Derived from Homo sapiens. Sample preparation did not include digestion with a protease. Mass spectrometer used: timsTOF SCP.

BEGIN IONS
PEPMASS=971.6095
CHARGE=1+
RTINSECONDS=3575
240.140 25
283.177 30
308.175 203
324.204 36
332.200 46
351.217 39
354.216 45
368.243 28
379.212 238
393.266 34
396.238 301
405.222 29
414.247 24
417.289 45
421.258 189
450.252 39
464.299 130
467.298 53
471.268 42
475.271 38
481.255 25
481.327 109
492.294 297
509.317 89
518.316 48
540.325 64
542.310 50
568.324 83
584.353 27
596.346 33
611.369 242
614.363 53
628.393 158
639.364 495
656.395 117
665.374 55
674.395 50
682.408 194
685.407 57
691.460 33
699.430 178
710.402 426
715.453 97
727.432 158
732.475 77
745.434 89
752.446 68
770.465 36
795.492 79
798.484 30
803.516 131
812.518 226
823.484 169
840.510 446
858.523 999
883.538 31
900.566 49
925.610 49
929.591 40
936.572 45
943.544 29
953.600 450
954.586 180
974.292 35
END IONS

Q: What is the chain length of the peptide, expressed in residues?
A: It contains 9 residues.

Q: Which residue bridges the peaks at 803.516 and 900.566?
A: The distance between the peaks is 97.050, which fits the residue mass of proline (P), 97.053.

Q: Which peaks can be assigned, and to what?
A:
240.140	b3
332.200	int(LFA)
368.243	a4
379.212	b4-NH3
396.238	b4
481.327	a5
492.294	b5-NH3
509.317	b5
628.393	a6
639.364	b6-NH3
656.395	b6
699.430	a7
710.402	b7-NH3
715.453	y6-NH3
727.432	b7
732.475	y6
803.516	y7
812.518	a8
823.484	b8-NH3
840.510	b8
883.538	y8-NH3
900.566	y8
953.600	prec-H2O
954.586	prec-NH3

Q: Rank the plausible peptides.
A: APARLFALL [near certain, 99%]

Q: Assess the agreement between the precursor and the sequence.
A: Compared with the calculated m/z (971.6037), the error amounts to +6.0 ppm.